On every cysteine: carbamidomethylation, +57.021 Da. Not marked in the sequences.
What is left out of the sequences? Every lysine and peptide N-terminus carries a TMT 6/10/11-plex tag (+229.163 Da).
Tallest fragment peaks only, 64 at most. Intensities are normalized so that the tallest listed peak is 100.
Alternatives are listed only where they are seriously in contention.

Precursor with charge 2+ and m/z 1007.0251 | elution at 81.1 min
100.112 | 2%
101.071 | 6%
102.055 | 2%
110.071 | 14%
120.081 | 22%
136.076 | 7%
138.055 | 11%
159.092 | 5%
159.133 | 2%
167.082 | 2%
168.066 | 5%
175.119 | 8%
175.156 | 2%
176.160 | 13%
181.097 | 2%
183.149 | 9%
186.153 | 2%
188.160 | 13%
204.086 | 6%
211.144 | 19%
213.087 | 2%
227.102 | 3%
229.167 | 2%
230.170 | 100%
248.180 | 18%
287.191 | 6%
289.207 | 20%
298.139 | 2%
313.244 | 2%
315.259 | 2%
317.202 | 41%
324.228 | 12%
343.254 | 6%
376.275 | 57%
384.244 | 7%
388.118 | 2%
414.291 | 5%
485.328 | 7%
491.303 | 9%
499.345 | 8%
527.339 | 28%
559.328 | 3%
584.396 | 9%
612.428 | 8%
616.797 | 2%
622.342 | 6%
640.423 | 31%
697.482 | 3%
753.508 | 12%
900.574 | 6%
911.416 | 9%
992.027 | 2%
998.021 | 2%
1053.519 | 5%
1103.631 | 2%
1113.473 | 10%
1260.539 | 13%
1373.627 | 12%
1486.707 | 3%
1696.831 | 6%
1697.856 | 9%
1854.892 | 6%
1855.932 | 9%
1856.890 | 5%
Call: SPLIIFSDCEMDK (secure, 99%)
PTMs: only the fixed ones; Calculated mass: 2012.0364 Da; Bond coverage: 9 of 12; Protein match: 10-formyltetrahydrofolate dehydrogenase (ALDH1L1, A0A669DGZ1); Location: 723-735; Organism: Oreochromis niloticus; Measured neutral mass: 2012.036 Da
What each peak is: 230.170 cleaved tag, 376.275 y1, 317.202 b1, 640.423 b4, 527.339 b3, 120.081 Imm-F, 289.207 a1, 211.144 internal-PL, 1260.539 y8, 753.508 b5, 324.228 internal-PLI, 1373.627 y9, 1113.473 y7, 183.149 internal-PL-CO, 911.416 y5, 491.303 y2, 499.345 a3, 612.428 a4, 622.342 y3, 900.574 b6, 1486.707 y10, 998.021 prec-H2O(2+), 102.055 Imm-E

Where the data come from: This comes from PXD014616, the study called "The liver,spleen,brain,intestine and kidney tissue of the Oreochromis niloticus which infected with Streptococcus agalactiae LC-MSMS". The origin of the sample is Oreochromis niloticus niloticus. Sample details: fraction: 10. Protein cleavage by trypsin. Fragment spectra were generated by HCD and measured on Q Exactive.